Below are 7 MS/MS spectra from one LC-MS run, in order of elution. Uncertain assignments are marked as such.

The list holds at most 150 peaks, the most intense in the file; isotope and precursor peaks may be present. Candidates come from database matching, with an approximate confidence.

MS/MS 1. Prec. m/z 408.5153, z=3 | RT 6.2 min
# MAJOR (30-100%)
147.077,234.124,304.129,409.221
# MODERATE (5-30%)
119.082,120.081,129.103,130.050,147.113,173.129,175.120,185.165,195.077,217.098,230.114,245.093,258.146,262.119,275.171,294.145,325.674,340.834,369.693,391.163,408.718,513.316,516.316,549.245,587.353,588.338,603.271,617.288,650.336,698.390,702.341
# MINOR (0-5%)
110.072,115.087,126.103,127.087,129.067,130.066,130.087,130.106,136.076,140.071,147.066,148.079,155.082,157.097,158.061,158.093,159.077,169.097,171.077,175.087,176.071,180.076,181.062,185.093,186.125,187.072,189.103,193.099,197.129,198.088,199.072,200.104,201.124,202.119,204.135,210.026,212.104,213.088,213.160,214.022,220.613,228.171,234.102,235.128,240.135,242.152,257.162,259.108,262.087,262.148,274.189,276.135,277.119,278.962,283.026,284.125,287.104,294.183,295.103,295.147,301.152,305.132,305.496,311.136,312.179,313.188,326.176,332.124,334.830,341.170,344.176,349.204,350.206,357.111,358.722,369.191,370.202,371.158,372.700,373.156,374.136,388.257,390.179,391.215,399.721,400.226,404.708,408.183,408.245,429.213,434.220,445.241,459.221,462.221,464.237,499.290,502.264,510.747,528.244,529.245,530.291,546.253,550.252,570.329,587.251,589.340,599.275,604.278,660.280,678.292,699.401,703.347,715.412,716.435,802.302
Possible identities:
#1 KGESGSEDC[Carbamidomethyl]VR (0.90)
Precursor error: -0.6 ppm
Intensity explained: 6%
Peaks accounted for: 230.114: b5(2+) | 175.120: y1 | 549.245: y4 | 434.220: y3 | 257.162: y2-17 | 660.280: y5-18 | 459.221: b5 | 274.189: y2 | 158.093: y1-17 | 546.253: b6 | 550.252: y4 13C | 528.244: b6-18 | 678.292: y5 | 186.125: b2 | 169.097: b2-17 | 529.245: b6-18 13C

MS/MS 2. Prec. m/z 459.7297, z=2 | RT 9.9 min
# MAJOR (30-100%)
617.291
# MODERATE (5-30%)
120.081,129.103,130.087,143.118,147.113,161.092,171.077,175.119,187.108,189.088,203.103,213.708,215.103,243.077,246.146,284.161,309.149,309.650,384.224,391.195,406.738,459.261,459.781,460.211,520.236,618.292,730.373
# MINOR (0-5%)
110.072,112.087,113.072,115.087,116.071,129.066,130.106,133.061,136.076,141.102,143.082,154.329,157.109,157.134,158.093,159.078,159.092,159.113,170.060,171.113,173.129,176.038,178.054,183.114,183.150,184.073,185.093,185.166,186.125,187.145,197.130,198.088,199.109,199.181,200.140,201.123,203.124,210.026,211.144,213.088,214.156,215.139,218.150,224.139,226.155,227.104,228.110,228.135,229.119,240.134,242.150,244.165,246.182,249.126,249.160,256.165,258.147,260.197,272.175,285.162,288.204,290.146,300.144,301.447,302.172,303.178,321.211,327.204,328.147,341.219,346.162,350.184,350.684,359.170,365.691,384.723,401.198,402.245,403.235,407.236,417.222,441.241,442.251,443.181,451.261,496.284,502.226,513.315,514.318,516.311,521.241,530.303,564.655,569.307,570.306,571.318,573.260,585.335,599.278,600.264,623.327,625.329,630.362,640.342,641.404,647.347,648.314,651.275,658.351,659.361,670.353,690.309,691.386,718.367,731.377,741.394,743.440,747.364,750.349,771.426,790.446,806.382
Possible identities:
#1 STIPETDR (0.99)
Precursor error: -0.6 ppm
Intensity explained: 43%
Peaks accounted for: 617.291: y5 | 309.149: y5(2+) | 618.292: y5 13C | 175.119: y1 | 284.161: b3-18 | 189.088: b2 | 171.077: b2-18 | 391.195: y3 | 730.373: y6 | 520.236: y4 | 161.092: a2 | 309.650: y5(2+) 13C | 197.130: internal TI-18 | 199.109: internal PE-28 | 600.264: y5-17 | 227.104: internal PE | 300.144: y5-18(2+) | 365.691: y6(2+) | 158.093: y1-17 | 215.139: internal TI | 599.278: y5-18 | 731.377: y6 13C | 290.146: y2 | 183.150: internal IP-28 | 211.144: internal IP | 187.145: internal TI-28 | 521.241: y4 13C | 443.181: internal PETD | 302.172: b3 | 285.162: b3-18 13C | 502.226: y4-18 | 157.109: y1-18 | 112.087: immonium R-17

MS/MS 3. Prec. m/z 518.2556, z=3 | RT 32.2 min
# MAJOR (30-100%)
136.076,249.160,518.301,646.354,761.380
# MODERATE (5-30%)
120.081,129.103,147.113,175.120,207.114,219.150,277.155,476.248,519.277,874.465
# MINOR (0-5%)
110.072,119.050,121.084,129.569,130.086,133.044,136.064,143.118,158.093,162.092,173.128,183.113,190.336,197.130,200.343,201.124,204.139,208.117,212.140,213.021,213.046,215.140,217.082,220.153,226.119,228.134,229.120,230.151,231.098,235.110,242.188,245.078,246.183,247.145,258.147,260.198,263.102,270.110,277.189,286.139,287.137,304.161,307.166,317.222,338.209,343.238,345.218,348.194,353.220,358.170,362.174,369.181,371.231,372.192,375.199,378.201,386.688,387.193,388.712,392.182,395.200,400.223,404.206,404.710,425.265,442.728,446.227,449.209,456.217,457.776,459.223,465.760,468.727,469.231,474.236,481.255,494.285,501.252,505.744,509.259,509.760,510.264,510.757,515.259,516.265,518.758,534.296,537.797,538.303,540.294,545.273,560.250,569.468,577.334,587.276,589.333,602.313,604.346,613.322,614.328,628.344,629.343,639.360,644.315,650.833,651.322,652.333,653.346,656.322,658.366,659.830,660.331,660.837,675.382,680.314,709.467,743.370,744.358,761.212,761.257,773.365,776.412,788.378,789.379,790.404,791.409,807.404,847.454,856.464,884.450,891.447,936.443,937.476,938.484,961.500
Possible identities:
#1 SFDELNAHVDHIR (0.90)
Precursor error: +1.3 ppm
Intensity explained: 10%
Peaks accounted for: 207.114: a2 | 120.081: immonium F | 175.120: y1 | 659.830: y11(2+) | 110.072: immonium H | 660.331: y11(2+) 13C | 425.265: y3 | 776.412: y6 | 235.110: b2 | 639.360: y5 | 537.797: y9(2+) | 208.117: a2 13C | 847.454: y7 | 540.294: y4 | 651.322: y11-17(2+) | 481.255: y8(2+) | 538.303: y9(2+) 13C | 660.837: y11(2+) 13C2 | 961.500: y8 | 602.313: y10(2+) | 158.093: y1-17 | 650.833: y11-18(2+) | 121.084: immonium F 13C | 388.712: y6(2+)

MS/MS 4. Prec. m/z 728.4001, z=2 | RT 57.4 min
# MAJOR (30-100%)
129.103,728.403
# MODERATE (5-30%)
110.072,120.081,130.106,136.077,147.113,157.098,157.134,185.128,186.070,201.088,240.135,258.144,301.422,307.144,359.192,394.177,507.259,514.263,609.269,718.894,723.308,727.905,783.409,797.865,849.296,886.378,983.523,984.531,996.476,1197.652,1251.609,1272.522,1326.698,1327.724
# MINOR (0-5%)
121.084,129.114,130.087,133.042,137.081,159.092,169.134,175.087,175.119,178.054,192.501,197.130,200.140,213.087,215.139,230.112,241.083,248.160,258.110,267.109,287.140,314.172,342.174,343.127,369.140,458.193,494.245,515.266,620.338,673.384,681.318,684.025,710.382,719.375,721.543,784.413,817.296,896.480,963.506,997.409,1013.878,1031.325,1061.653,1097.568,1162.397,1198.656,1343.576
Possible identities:
#1 KETLSIYLLSC[Carbamidomethyl]K at M+1 (0.99)
Intensity explained: 51%
Peaks accounted for: 129.103: y1-18 | 728.403: prec(2+) 13C | 727.905: prec(2+) | 983.523: y8 | 394.177: y3 | 307.144: y2 | 1197.652: y10 | 240.135: b2-18 | 147.113: y1 | 136.077: immonium Y | 130.106: y1-18 13C | 1326.698: y11 | 984.531: y8 13C | 359.192: b3 | 783.409: y6 | 507.259: y4 | 258.144: b2 | 718.894: prec-18(2+) | 1198.656: y10 13C | 130.087: y1-17 | 620.338: y5 | 133.042: immonium C(cam) | 896.480: y7 | 784.413: y6 13C | 137.081: immonium Y 13C

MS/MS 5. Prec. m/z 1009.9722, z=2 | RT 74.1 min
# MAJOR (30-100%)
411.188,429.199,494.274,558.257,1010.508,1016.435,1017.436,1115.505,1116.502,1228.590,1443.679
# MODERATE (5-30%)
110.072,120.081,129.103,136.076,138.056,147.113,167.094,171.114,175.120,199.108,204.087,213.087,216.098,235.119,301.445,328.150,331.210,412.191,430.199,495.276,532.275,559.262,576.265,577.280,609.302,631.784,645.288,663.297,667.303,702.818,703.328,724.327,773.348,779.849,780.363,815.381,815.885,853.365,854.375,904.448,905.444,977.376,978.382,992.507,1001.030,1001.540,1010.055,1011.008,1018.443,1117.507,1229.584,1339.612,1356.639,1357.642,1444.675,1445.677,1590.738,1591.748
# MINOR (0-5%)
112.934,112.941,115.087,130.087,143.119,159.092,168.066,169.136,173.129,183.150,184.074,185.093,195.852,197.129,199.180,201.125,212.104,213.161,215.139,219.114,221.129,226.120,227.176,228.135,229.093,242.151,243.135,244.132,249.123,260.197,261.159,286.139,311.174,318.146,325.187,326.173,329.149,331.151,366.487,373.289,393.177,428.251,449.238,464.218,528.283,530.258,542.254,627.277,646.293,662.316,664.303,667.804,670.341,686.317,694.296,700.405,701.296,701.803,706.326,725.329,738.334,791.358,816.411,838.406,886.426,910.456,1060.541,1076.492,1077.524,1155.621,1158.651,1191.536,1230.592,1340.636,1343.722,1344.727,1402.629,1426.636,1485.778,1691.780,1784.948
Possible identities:
#1 [Formyl]-GLETFSQLVYEDDYGVR (0.90)
Precursor error: +1.5 ppm
Intensity explained: 65%
Peaks accounted for: 1016.435: y8 | 411.188: b4-18 | 1115.505: y9 | 558.257: y9(2+) | 1228.590: y10 | 1017.436: y8 13C | 429.199: b4 | 1443.679: y12 | 494.274: y4 | 1116.502: y9 13C | 904.448: b8 | 328.150: b3 | 853.365: y7 | 175.120: y1 | 724.327: y6 | 1229.584: y10 13C | 1444.675: y12 13C | 576.265: b5 | 609.302: y5 | 120.081: immonium F | 663.297: b6 | 331.210: y3 | 412.191: b4-18 13C | 854.375: y7 13C | 199.108: b2 | 1018.443: y8 13C2 | 1590.738: y13 | 905.444: b8 13C | 645.288: b6-18 | 1357.642: y11 13C | 1356.639: y11 | 1591.748: y13 13C | 1445.677: y12 13C2 | 1339.612: y11-17 | 136.076: immonium Y | 773.348: b7-18 | 495.276: y4 13C | 430.199: b4 13C | 1117.507: y9 13C2 | 171.114: a2 | 216.098: internal SQ | 664.303: b6 13C | 725.329: y6 13C | 213.161: internal LV | 1230.592: y10 13C2 | 791.358: b7 | 1691.780: y14 | 886.426: b8-18 | 243.135: internal LE | 1426.636: y12-17 | 428.251: internal SQLV | 646.293: b6-18 13C | 249.123: internal TF | 242.151: internal QL | 221.129: internal TF-28 | 706.326: y6-18 | 215.139: internal LE-28 | 464.218: internal TFSQ

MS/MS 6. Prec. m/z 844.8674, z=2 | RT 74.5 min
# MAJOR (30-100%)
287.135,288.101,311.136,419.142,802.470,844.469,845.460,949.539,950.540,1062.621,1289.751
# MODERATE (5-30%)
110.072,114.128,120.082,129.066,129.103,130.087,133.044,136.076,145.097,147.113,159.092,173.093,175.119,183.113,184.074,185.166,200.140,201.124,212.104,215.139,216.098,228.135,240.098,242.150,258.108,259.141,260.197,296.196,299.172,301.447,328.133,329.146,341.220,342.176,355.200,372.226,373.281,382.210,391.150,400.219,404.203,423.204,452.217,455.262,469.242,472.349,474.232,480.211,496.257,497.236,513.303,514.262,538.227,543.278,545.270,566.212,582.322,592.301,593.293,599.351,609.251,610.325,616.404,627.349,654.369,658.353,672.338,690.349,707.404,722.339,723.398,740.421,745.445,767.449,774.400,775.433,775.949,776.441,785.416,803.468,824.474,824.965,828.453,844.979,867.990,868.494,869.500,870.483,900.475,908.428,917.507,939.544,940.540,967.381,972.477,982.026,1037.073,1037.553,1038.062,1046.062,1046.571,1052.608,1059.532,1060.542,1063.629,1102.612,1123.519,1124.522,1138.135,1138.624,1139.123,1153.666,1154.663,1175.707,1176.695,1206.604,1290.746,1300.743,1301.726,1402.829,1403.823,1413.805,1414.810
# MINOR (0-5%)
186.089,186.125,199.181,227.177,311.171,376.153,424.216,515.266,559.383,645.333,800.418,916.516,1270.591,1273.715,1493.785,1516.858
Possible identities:
#1 [Formyl]-VC[Carbamidomethyl]MFSQWIADTM[Oxidation]R (0.40)
Peaks accounted for: 288.101: b2 | 419.142: b3 | 120.082: immonium F | 1123.519: y9 | 175.119: y1 | 908.428: y7 | 566.212: b4 | 545.270: y5-64 | 658.353: y6-64 | 423.204: y3 | 538.227: y4 | 133.044: immonium C(cam) | 1124.522: y9 13C | 967.381: b7 | 391.150: a3 | 159.092: immonium W | 474.232: y4-64 | 1270.591: y10

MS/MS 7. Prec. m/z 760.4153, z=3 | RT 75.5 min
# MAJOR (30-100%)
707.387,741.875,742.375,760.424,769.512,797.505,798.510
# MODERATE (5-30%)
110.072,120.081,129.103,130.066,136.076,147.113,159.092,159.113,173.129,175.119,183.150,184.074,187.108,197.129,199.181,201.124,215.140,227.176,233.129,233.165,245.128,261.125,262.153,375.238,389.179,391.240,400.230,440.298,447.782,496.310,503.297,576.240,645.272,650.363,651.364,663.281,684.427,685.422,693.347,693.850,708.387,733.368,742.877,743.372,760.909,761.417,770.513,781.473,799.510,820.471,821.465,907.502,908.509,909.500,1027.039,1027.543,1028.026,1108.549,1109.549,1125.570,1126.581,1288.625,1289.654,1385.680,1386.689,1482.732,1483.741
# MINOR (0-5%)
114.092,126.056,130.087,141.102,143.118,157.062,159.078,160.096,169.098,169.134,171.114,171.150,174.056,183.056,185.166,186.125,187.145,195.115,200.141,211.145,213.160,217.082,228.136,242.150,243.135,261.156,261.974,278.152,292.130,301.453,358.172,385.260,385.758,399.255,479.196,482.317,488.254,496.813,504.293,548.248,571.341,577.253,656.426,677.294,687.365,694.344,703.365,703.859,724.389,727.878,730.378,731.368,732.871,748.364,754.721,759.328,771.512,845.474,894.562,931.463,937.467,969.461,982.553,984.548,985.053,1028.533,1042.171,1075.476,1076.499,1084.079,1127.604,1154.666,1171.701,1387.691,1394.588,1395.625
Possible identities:
#1 LIGRPFIPPYW[Dioxidation]SLGFQISR (0.90)
Precursor error: -1.0 ppm
Intensity explained: 69%
Peaks accounted for: 797.505: b7 | 741.875: y12(2+) | 742.375: y12(2+) 13C | 707.387: y6 | 769.512: a7 | 798.510: b7 13C | 907.502: y8 | 708.387: y6 13C | 120.081: immonium F | 770.513: a7 13C | 1385.680: y11 | 742.877: y12(2+) 13C2 | 159.092: immonium W | 199.181: a2 | 136.076: immonium Y | 684.427: b6 | 233.129: internal PY-28 | 1027.039: y17(2+) | 1125.570: y9 | 1386.689: y11 13C | 820.471: y7 | 1027.543: y17(2+) 13C | 175.119: y1 | 908.509: y8 13C | 650.363: y5 | 1108.549: y9-17 | 1288.625: y10 | 503.297: y4 | 693.347: y11(2+) | 799.510: b7 13C2 | 447.782: b8(2+) | 261.125: internal PY | 262.153: y2 | 1126.581: y9 13C | 227.176: b2 | 693.850: y11(2+) 13C | 183.150: internal IP-28 | 496.310: b9(2+) | 245.128: y2-17 | 173.129: internal SL-28 | 201.124: internal SL | 743.372: y12(2+) 13C3 | 1109.549: y9-17 13C | 1482.732: y12 | 663.281: internal PPYW[Dioxidation]S | 375.238: y3 | 440.298: b4 | 651.364: y5 13C | 1483.741: y12 13C | 733.368: y12-17(2+) | 171.114: internal IG | 479.196: internal PYW[Dioxidation] | 1387.691: y11 13C2 | 143.118: internal IG-28 | 732.871: y12-18(2+) | 771.512: a7 13C2 | 656.426: a6 | 399.255: b7(2+) | 211.145: internal IP | 1154.666: b10 | 160.096: immonium W 13C | 242.150: internal QI | 496.813: b9(2+) 13C | 894.562: b8 | 195.115: internal PP

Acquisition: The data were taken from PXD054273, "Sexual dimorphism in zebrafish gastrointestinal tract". Sample source (organism): Danio rerio. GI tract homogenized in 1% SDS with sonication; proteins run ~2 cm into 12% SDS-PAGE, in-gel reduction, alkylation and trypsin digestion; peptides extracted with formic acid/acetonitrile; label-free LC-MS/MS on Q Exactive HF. The peptides come from proteins digested with trypsin. Instrument used: Q Exactive HF. Fragmentation used: HCD.